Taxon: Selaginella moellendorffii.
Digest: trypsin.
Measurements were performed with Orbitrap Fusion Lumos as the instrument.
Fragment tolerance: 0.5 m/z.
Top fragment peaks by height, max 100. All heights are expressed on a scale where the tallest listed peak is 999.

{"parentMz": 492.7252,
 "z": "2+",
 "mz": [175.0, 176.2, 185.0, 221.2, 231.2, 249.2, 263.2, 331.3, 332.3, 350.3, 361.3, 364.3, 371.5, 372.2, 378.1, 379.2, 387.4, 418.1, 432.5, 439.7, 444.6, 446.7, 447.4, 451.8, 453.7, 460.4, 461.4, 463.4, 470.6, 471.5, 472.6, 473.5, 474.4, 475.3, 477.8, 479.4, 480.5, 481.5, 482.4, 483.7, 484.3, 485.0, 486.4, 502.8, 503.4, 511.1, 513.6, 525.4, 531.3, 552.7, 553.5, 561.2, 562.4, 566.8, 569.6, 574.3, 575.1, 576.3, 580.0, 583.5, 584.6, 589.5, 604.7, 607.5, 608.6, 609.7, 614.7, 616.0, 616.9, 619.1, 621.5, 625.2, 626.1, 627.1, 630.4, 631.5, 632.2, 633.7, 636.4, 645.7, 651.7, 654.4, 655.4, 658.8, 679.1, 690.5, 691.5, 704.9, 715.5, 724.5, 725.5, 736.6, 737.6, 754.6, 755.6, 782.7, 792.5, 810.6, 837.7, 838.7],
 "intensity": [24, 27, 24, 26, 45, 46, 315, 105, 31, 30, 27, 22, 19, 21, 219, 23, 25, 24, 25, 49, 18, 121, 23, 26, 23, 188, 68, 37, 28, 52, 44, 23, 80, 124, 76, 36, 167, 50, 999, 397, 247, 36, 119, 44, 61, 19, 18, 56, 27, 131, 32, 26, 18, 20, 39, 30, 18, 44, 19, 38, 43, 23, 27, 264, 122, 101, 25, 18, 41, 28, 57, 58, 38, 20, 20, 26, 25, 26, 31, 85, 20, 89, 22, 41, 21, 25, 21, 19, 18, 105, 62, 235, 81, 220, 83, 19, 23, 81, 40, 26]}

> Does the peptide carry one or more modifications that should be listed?
Modifications to report: none.

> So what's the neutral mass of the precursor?
First m/z − 1.00728, then × 2: 983.436 Da.

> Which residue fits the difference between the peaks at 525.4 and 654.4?
Delta = 129.0; match: glutamate (E) (residue mass 129.0).

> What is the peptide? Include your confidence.
#1 DDFFEGVR | 95%

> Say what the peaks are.
  331.3 y3
  460.4 y4
  607.5 y5
  754.6 y6
  231.2 b2
  525.4 b4
  654.4 b5
  810.6 b7
  736.6 y6-18
  636.4 b5-18
  792.5 b7-18
  350.3 a3
  378.1 y6(2+) or b3
  483.7 parent-18(2+)
  461.4 y4 iso1
  608.6 y5 iso1
  655.4 b5 iso1
  737.6 y6-18 iso1
  755.6 y6 iso1

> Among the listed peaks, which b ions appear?
b2, b4, b5 and b7.

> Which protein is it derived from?
3-hydroxyisobutyryl-CoA hydrolase (SELMODRAFT_120298, D8SM52), residues 320 to 327 (shared; other genes: 1).